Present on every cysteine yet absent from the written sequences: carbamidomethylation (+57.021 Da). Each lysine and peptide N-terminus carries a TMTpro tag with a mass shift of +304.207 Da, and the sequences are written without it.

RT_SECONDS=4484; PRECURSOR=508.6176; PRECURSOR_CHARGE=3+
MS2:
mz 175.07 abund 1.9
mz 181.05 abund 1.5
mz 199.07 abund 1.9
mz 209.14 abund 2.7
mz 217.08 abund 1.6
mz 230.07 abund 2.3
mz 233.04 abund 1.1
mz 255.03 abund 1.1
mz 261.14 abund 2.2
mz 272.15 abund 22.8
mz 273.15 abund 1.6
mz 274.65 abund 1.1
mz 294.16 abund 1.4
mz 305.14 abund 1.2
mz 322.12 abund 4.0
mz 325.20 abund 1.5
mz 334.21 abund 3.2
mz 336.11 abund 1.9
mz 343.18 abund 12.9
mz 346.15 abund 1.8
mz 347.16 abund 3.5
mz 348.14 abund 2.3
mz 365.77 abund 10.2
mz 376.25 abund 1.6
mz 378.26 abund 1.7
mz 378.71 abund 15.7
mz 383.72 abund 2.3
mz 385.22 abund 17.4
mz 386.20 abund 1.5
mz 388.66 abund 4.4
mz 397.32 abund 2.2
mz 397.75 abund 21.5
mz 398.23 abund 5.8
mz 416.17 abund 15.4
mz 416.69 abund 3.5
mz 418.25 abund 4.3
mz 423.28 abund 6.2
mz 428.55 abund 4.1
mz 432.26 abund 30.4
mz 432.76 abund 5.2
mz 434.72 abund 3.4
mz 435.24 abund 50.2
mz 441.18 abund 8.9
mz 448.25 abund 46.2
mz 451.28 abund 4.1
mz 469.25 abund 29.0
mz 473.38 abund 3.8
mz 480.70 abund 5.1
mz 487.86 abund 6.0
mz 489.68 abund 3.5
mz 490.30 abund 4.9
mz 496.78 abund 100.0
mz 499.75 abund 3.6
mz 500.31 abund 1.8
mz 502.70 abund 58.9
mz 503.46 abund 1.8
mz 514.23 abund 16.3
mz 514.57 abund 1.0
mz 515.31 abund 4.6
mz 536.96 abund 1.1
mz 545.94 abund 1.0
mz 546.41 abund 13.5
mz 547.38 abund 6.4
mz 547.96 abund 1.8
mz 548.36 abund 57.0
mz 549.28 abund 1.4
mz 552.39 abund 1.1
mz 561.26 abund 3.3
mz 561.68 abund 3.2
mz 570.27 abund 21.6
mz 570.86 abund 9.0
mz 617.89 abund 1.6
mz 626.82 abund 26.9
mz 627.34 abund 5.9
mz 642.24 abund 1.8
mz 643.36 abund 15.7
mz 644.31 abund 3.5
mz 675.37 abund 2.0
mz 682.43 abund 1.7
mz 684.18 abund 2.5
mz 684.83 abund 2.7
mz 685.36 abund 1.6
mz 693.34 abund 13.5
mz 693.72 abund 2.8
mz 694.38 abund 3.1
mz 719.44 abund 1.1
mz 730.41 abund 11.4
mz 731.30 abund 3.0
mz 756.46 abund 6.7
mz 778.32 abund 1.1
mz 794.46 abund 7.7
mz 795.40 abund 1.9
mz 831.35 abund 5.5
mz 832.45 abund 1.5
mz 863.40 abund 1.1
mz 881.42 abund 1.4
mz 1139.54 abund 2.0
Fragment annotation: 272.15 y2, 385.22 y3, 514.23 y4, 643.36 y5, 322.12 y5²⁺, 730.41 y6, 365.77 y6²⁺, 831.35 y7, 416.17 y7²⁺, 489.68 y8²⁺, 693.34 b4, 794.46 b5, 397.75 b5²⁺, 441.18 b6²⁺, 1139.54 b8, 570.27 b8²⁺, 626.82 b9²⁺, 432.26 b6-H2O²⁺, 496.78 b7-H2O²⁺, 561.26 b8-H2O²⁺, 546.41 y9²⁺ or b3, 502.70 precursor-H2O³⁺, 386.20 y3 13C, 644.31 y5 13C, 731.30 y6 13C, 795.40 b5 13C, 832.45 y7 13C
Match: AGLFTSEELPR
Confidence: 99%
Modified residues: only the fixed ones
Calculated monoisotopic mass: 1522.8316 Da
Mass error: -0.4 ppm
Protein: Aromatic ring-opening dioxygenase (KY5_2589c, A0A291Q7Y4)
Residues: 76-86

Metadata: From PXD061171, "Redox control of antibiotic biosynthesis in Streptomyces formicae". Species sampled: Streptomyces formicae. Recorded for this sample: material: whole-cell biomass; medium: SFM agar; time: 5 days growth. Digested with trypsin. The measurements used Orbitrap Eclipse as the mass spectrometer and CID for fragmentation. The fragment scans are low resolution (about ±0.5 m/z).